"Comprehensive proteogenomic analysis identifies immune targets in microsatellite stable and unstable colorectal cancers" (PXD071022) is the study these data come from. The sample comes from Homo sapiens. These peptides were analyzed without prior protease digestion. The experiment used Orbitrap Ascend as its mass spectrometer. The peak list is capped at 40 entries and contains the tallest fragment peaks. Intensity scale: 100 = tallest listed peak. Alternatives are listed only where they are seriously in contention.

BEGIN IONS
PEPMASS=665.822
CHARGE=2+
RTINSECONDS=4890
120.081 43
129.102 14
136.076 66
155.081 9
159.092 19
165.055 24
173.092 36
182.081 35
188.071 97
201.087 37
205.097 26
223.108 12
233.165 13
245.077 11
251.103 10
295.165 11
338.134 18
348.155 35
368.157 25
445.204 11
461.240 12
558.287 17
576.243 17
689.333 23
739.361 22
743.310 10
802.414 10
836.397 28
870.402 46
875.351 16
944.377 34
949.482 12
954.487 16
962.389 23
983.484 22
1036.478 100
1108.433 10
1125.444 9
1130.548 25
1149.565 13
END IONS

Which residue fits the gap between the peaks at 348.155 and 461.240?
Here the gap is 113.085, a match for leucine or isoleucine (L/I) with its residue mass of 113.084.

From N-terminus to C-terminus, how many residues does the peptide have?
Length: 11 residues.

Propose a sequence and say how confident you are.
{"AEFLMKNSDLY": "99%"}

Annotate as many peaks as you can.
182.081: y1, 295.165: y2, 739.361: y6, 870.402: y7, 983.484: y8, 1130.548: y9, 201.087: b2, 348.155: b3, 461.240: b4, 1036.478: b9, 1149.565: b10, 173.092: a2, 445.204: internal KNSD, 120.081: imm F, 136.076: imm Y

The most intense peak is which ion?
Peak at m/z 1036.478, assigned b9: the first 9 residues (AEFLMKNSD), charge 1+.

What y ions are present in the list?
y1, y2, y6, y7, y8 and y9.

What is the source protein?
SHC SH2 domain-binding protein 1 (SHCBP1, Q8NEM2), residues 475 to 485.

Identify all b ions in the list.
b2, b3, b4, b9 and b10.